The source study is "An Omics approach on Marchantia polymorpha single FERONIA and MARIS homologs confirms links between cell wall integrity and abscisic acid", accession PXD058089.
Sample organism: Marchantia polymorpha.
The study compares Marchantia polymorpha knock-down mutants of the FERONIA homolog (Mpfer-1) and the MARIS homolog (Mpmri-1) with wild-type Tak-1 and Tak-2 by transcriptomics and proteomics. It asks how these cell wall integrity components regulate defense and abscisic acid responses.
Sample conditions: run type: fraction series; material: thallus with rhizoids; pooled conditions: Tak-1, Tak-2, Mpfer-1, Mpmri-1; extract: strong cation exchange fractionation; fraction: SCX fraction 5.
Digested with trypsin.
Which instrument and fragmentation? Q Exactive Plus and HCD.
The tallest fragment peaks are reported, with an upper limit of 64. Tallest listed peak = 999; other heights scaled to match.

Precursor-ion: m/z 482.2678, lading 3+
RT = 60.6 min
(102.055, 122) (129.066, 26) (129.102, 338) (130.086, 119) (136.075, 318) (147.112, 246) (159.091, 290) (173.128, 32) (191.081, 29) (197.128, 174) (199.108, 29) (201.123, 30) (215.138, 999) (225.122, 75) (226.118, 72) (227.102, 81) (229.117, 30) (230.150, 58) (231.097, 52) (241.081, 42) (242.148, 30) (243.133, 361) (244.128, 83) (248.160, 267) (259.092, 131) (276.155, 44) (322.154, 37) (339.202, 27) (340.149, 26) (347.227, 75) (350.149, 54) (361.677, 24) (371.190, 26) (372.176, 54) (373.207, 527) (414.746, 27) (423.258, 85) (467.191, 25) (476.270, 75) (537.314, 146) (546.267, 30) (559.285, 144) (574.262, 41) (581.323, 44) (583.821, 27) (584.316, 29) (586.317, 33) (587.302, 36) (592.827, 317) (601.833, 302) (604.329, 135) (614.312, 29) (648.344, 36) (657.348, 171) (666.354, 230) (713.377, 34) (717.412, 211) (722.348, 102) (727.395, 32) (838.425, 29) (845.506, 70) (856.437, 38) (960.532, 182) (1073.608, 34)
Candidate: LEEIDKLQEVTK 99%
Precursor error: -0.3 ppm
Intensity explained: 69%
Bonds covered: 11 of 11
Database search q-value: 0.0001
Observed mass: 1443.782 Da
Fragment annotation: 102.055 [imm(E)]; 129.102 [y1-H2O]; 130.086 [y1-NH3]; 147.112 [y1]; 173.128 [internal VT-CO]; 201.123 [internal VT]; 215.138 [a2]; 225.122 [b2-H2O]; 229.117 [internal ID]; 230.150 [y2-H2O]; 231.097 [internal EE-CO]; 241.081 [internal EE-H2O]; 242.148 [internal LQ]; 243.133 [b2]; 244.128 [internal DK]; 248.160 [y2]; 259.092 [internal EE]; 347.227 [y3]; 371.190 [internal LQE]; 372.176 [b3]; 414.746 [y7-NH3^2+]; 423.258 [y7^2+]; 476.270 [y4]; 537.314 [y9^2+]; 586.317 [y5-H2O]; 587.302 [y5-NH3]; 592.827 [y10-H2O^2+]; 601.833 [y10^2+]; 604.329 [y5]; 657.348 [y11-H2O^2+]; 666.354 [y11^2+]; 717.412 [y6]; 845.506 [y7]; 960.532 [y8]; 1073.608 [y9]